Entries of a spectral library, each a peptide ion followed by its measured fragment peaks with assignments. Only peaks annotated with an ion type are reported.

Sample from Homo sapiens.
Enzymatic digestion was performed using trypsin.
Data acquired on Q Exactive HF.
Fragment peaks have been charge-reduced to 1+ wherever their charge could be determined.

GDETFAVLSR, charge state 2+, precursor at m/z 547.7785
- 145.061 : 0.184 a2
- 158.092 : 0.083 y1-17
- 171.112 : 0.100 AV internal
- 173.055 : 0.329 b2
- 173.128 : 0.117 LS-28 internal
- 175.119 : 0.379 y1
- 201.123 : 0.167 LS internal
- 221.129 : 0.081 TF-28 internal
- 245.124 : 0.130 y2-17
- 249.122 : 0.130 TF internal
- 262.150 : 0.184 y2
- 302.099 : 0.085 b3
- 358.212 : 0.114 y3-17
- 375.236 : 0.331 y3
- 385.135 : 0.127 b4-18
- 474.303 : 0.336 y4
- 545.340 : 1.000 y5
- 692.409 : 0.838 y6
- 793.454 : 0.497 y7
Est. probability: 99%

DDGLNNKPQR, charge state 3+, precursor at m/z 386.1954
- 175.120 : 0.454 y1
- 203.067 : 0.231 a2
- 231.060 : 0.250 b2
- 400.230 : 1.000 y3
- 642.367 : 0.193 y5
- 756.413 : 0.353 y6
Est. probability: 99%